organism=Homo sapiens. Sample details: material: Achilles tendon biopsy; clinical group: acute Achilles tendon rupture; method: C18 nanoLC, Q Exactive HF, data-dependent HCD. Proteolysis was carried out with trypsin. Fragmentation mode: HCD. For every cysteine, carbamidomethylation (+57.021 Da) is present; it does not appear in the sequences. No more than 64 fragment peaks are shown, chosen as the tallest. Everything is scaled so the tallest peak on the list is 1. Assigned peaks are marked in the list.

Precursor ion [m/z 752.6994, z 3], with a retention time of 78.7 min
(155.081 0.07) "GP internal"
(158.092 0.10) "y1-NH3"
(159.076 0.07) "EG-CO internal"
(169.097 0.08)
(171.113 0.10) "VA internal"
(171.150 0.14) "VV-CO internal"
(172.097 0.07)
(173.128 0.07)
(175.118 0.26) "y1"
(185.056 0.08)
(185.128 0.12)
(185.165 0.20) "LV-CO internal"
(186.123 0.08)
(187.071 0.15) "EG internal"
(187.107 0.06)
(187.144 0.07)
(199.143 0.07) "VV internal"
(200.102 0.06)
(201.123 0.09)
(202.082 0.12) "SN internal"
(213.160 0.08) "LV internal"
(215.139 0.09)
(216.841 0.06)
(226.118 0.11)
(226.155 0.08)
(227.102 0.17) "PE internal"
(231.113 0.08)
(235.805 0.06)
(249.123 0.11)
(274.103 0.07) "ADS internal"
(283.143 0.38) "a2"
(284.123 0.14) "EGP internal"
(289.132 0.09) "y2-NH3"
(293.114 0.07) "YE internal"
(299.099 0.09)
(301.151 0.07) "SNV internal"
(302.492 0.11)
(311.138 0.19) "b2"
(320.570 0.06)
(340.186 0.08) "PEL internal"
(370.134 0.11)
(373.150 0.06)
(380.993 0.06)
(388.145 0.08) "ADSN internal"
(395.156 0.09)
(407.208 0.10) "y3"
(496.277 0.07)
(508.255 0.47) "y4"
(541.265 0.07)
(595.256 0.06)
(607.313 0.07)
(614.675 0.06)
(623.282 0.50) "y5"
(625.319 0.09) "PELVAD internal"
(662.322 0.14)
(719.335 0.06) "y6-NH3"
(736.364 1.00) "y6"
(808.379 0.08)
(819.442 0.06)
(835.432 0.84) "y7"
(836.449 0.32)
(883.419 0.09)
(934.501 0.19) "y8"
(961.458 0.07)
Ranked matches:
1. FYEGPELVADSNVVLDTTMR 90%
Modified residues: none
Theoretical neutral mass: 2255.0780 Da
Explained intensity: 66%
From protein: Cartilage oligomeric matrix protein (COMP, P49747)
Protein positions: 699-718
Protein's organism: Homo sapiens
Residues whose order the peaks leave open: F1-Y2, E3-N12, T18-M19